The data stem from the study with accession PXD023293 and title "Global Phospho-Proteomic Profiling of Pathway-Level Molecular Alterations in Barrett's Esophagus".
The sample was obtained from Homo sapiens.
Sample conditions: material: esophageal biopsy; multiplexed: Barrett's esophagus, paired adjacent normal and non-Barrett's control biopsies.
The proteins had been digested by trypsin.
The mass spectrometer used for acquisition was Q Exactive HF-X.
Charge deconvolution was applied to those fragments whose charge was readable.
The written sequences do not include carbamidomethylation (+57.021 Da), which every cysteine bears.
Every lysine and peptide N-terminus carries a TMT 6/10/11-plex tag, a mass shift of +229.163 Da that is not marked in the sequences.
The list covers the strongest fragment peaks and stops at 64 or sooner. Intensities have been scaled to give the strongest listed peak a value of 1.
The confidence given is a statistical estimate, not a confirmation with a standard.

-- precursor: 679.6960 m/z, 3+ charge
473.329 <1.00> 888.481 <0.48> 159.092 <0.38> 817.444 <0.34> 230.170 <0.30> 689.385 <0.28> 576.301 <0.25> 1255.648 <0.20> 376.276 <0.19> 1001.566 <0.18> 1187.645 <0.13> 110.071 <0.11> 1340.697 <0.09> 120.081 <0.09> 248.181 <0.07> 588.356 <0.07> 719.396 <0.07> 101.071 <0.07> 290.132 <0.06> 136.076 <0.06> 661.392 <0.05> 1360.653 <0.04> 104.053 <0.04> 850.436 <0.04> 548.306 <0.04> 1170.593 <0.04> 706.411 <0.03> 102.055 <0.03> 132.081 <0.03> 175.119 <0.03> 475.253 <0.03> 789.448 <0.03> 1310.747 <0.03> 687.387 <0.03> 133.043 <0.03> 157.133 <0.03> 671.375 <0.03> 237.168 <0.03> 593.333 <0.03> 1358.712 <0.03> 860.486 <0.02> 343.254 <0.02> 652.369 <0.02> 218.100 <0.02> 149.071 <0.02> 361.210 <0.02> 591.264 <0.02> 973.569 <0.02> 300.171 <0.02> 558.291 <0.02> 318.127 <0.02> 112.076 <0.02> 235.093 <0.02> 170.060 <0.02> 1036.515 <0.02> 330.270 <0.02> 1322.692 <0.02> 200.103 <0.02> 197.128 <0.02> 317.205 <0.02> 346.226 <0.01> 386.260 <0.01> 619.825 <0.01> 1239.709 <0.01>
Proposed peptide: MNTLQAIWMMDPK [99%]
Modified residues: only the fixed ones | Chemical formula: C85[13C]8H151N19[15N]2O23S3 | Monoisotopic mass: 2036.0663 Da | Backbone bonds with an ion: 12 of 12 | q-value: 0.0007 | Protein match: Heat shock protein 75 kDa, mitochondrial (TRAP1, Q12931) | Residues: 292-304 | Organism: Homo sapiens | Precursor neutral mass: 2036.066 Da
Fragment assignments: {"376.276": "y1", "473.329": "y2", "237.168": "y2 2+", "588.356": "y3", "719.396": "y4", "850.436": "y5", "1036.515": "y6", "361.210": "b1", "475.253": "b2", "576.301": "b3", "689.385": "b4", "817.444": "b5", "888.481": "b6", "1001.566": "b7", "1187.645": "b8", "558.291": "b3-H2O", "671.375": "b4-H2O", "548.306": "a3", "661.392": "a4", "789.448": "a5", "860.486": "a6", "973.569": "a7", "200.103": "internal QA", "290.132": "internal WM-CO", "300.171": "internal IW", "318.127": "internal WM", "101.071": "Imm-Q", "104.053": "Imm-M", "159.092": "Imm-W", "230.170": "whole tag"}